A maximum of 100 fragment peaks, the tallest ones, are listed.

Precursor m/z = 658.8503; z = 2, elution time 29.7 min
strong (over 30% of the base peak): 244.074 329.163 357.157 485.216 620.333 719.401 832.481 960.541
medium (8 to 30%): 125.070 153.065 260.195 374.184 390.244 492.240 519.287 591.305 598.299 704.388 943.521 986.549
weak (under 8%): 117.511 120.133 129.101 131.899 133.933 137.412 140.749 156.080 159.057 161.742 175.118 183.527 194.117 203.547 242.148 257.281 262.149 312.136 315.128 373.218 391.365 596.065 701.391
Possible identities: {"(+26.02)-C(+57.02)GIQLVTESRK": "strong, 90%"}
Modifications: an acetaldehyde adduct on the N-terminus and carbamidomethylation on C1
Explained intensity: 75%
Backbone bonds with an ion: 7 of 10
Organism: Flavobacterium johnsoniae
Neutral mass: 1315.686 Da
Matched peaks: 129.101 is y1-H2O, 159.057 is a1, 242.148 is internal IQ, 244.074 is b2, 329.163 is a3, 357.157 is b3, 373.218 is y3-NH3, 390.244 is y3, 485.216 is b4, 519.287 is y4, 598.299 is b5, 620.333 is y5, 701.391 is y6-H2O, 719.401 is y6, 832.481 is y7, 943.521 is y8-NH3, 960.541 is y8

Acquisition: Material from Flavobacterium johnsoniae UW101 was analysed. Proteins were cut into peptides with trypsin. Which instrument? Orbitrap Fusion Lumos.